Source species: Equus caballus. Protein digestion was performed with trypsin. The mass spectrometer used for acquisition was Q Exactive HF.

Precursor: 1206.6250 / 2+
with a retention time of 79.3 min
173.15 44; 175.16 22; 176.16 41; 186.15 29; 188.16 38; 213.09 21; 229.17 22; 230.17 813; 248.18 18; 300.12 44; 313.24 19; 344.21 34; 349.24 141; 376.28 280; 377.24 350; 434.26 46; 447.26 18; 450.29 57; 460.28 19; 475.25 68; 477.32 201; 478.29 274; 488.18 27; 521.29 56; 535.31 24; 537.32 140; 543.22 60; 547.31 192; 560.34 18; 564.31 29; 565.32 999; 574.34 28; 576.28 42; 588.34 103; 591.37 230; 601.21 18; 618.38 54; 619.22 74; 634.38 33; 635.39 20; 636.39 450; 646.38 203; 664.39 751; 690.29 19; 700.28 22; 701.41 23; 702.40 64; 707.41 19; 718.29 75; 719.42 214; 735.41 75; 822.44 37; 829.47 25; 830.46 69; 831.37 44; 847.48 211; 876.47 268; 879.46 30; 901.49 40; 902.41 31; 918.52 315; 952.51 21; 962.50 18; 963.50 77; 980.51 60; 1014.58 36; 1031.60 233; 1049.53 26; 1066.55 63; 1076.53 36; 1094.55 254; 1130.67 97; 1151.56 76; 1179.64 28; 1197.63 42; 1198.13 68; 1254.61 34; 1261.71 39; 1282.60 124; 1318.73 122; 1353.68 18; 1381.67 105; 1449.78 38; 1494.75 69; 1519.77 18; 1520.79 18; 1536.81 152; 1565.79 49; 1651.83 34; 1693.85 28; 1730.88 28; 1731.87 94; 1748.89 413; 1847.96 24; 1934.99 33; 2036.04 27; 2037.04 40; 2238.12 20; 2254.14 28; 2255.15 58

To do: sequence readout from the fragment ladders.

A precursor at m/z 1206.6250 with charge 2+ means a neutral mass of 2411.235 Da.

y series (read from the C-terminus; start 19.018, water plus a proton):
y1 376.28: +357.26 = K(+229.16)
y2 477.32: +101.04 = T
y3 591.37: +114.05 = N
y4 719.42: +128.05 = Q
y5 847.48: +128.06 = Q
y6 918.52: +71.04 = A
y7 1031.60: +113.08 = L/I
y8 1130.67: +99.07 = V
y9 1261.71: +131.04 = M
y10 1318.73: +57.02 = G
y11 1449.78: +131.05 = M
y12 1536.81: +87.03 = S
y13 1651.83: +115.02 = D
y14 1748.89: +97.06 = P
y15 1847.96: +99.07 = V
y16 1934.99: +87.03 = S
y17 2036.04: +101.05 = T
Last y ion to whole peptide (MH+): 376.20 = F with the terminal +229.16

b ladder as read from the N-terminus, with a proton (1.007) as the base:
b1 377.24: +376.23 = F with the terminal +229.16
b2 478.29: +101.05 = T
b3 565.32: +87.03 = S
b4 664.39: +99.07 = V
b6 876.47: +212.08 = possibly D + P
b7 963.50: +87.03 = S
b8 1094.55: +131.05 = M
b9 1151.56: +57.01 = G
b10 1282.60: +131.04 = M
b11 1381.67: +99.07 = V
b12 1494.75: +113.08 = L/I
b13 1565.79: +71.04 = A
b14 1693.85: +128.06 = Q

We match the spectrum to [TMT6plex]-FTSVPDSMGMVLAQQNTK[TMT6plex], calculated mass 2411.259 Da. Caveat: nothing in these steps tells L from I.

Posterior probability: 0.99
Interpreted peaks: {"internal PD": 213.09, "tag ion": 230.17, "internal PDS": 300.12, "a1": 349.24, "y1": 376.28, "b1": 377.24, "a2": 450.29, "b2-H2O": 460.28, "y2": 477.32, "b2": 478.29, "internal PDSMG": 488.18, "a3": 537.32, "b3-H2O": 547.31, "b3": 565.32, "y3-NH3": 574.34, "y3": 591.37, "internal PDSMGM": 619.22, "a4": 636.39, "b4-H2O": 646.38, "b4": 664.39, "y4-H2O": 701.41, "y4-NH3": 702.40, "y4": 719.42, "y5-H2O": 829.47, "y5-NH3": 830.46, "y5": 847.48, "b6": 876.47, "y6-NH3": 901.49, "y6": 918.52, "b7": 963.50, "y7-NH3": 1014.58, "y7": 1031.60, "a8": 1066.55, "b8-H2O": 1076.53, "b8": 1094.55, "y8": 1130.67, "b9": 1151.56, "p-H2O²⁺": 1197.63, "p-NH3²⁺": 1198.13, "a10": 1254.61, "y9": 1261.71, "b10": 1282.60, "y10": 1318.73, "a11": 1353.68, "b11": 1381.67, "y11": 1449.78, "b12": 1494.75, "y12-NH3": 1519.77, "y12-NH3 M+1": 1520.79, "y12": 1536.81, "b13": 1565.79, "y13": 1651.83, "b14": 1693.85, "y14-H2O": 1730.88, "y14-NH3": 1731.87, "y14": 1748.89, "y15": 1847.96, "y16": 1934.99, "y17": 2036.04, "y17 M+1": 2037.04}